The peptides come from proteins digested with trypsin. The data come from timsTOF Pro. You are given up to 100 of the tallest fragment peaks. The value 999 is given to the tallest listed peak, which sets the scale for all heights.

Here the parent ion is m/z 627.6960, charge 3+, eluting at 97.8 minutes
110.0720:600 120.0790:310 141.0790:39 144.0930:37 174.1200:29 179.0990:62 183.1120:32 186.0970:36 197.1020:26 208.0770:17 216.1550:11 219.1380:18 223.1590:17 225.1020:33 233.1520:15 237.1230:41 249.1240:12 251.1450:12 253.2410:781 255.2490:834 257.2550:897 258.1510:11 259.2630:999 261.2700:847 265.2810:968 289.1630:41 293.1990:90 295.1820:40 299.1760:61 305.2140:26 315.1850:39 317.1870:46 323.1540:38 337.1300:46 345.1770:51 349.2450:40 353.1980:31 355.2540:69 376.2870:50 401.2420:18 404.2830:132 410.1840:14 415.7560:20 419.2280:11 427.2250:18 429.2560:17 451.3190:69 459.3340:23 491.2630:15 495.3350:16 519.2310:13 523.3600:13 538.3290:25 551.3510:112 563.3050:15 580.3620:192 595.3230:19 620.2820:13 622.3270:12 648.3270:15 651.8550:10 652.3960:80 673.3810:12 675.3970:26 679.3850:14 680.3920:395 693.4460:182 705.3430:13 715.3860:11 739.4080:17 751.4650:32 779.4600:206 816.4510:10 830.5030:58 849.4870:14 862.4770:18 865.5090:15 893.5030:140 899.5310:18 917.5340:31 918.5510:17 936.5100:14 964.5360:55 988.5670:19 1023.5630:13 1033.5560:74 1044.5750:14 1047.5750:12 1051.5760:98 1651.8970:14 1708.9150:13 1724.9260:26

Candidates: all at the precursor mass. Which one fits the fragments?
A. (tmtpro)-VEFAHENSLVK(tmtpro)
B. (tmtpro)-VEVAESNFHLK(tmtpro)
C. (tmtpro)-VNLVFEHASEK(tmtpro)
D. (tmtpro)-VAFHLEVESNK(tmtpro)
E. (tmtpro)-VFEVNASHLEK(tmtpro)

Option E, (tmtpro)-VFEVNASHLEK(tmtpro). In terms of matched b and y ions, the counts are 4 for A, 4 for B, 4 for C, 4 for D and 14 for E.

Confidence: near certain
Assigned peaks:
ion	m/z
H immonium	110.0720
b3	680.3920
F immonium	120.0790
b4	779.4600
y2	580.3620
y3	693.4460
b5	893.5030
b1	404.2830
b2	551.3510
b7	1051.5760
a3	652.3960
b7-H2O	1033.5560
y1	451.3190
y4	830.5030
b6	964.5360
a1	376.2870
a4	751.4650
y5	917.5340
cleaved tag	305.2140
y4^2	415.7560
y6	988.5670
y5-H2O	899.5310
a5	865.5090
a2	523.3600